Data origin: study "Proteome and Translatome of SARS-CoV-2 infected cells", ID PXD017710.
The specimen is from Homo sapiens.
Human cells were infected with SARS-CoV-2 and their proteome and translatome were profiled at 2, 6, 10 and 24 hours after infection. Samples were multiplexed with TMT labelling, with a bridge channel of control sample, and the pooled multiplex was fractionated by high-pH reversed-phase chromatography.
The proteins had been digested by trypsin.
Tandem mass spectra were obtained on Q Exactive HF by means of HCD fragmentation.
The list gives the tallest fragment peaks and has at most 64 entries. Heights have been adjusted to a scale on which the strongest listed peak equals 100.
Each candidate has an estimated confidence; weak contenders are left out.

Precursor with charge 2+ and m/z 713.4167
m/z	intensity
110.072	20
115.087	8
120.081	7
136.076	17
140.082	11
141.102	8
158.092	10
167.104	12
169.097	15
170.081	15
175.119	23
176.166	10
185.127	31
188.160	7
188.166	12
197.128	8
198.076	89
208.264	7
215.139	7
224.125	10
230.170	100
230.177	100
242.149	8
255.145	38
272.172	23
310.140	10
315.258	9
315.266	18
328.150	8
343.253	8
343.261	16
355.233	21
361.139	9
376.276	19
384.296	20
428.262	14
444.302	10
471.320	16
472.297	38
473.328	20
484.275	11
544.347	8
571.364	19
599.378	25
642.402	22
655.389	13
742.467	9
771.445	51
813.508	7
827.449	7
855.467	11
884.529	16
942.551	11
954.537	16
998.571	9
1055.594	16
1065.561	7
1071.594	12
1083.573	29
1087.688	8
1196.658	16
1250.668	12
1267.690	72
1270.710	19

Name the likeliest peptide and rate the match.
[TMT6plex]-LEVAELNGVPR - 99%

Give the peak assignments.
y1 175.119
y2 272.172
y4 428.262
y6 655.389
y8 855.467
y9 954.537
y10 1083.573
b1 343.253
b2 472.297
b3 571.364
b4 642.402
b5 771.445
b6 884.529
b7 998.571
b8 1055.594
y1-NH3 158.092
y2-NH3 255.145
y10-H2O 1065.561
a1 315.258
a2 444.302
tag ion 230.170

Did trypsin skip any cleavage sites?
No.

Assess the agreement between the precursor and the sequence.
m/z calculated: 713.4168. Resulting error: -0.1 ppm.